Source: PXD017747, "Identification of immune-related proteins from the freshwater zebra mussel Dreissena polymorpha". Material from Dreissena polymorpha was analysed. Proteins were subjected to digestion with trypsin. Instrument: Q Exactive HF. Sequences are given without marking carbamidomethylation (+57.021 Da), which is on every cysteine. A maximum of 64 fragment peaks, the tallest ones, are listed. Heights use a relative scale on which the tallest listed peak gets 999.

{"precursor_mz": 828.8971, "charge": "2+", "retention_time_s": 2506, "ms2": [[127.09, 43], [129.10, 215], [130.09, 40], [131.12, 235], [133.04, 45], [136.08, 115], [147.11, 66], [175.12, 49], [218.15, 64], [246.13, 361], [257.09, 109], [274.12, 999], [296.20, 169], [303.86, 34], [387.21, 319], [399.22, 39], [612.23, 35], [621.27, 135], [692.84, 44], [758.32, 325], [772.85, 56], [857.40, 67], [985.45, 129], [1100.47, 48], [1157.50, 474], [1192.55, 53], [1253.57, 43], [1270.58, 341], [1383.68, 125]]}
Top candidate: ICILGDQVHCDQAK
Chance of being right: 0.99
Modified residues: only the fixed ones; Precursor error: +2.2 ppm; Share of listed intensity explained: 80%
Fragment annotation: 129.10 -> y1-H2O; 130.09 -> y1-NH3; 133.04 -> Imm-C(cam); 147.11 -> y1; 218.15 -> y2; 246.13 -> a2; 274.12 -> b2; 387.21 -> b3; 621.27 -> y5; 758.32 -> y6; 857.40 -> y7; 985.45 -> y8; 1100.47 -> y9; 1157.50 -> y10; 1253.57 -> y11-NH3; 1270.58 -> y11; 1383.68 -> y12